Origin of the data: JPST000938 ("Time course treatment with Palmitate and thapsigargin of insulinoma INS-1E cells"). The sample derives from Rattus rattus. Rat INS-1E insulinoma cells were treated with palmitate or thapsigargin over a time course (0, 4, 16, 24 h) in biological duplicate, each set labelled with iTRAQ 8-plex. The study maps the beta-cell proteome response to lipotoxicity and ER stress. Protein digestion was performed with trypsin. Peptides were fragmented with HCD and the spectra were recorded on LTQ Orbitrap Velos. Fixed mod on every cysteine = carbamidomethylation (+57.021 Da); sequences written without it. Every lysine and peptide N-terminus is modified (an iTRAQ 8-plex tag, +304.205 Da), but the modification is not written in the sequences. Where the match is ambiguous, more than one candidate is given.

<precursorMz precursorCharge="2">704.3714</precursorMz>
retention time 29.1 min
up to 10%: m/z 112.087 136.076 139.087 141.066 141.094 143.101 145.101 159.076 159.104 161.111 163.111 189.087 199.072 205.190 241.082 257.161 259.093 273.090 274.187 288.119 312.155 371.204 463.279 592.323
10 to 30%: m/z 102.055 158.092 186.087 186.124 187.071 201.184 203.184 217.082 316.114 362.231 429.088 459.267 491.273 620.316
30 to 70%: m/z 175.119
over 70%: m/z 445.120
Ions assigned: 102.055: immonium E; 112.087: immonium R-NH3; 158.092: y1-NH3; 175.119: y1; 257.161: y2-NH3; 274.187: y2; 288.119: internal SEA; 362.231: b1; 371.204: y3-NH3; 459.267: y4; 463.279: a2; 491.273: b2; 592.323: a3; 620.316: b3
Putative peptide: GEELSEANVR [confident]
Monoisotopic mass: 1406.7308 Da; Matched intensity: 35%; Neutral mass: 1406.728 Da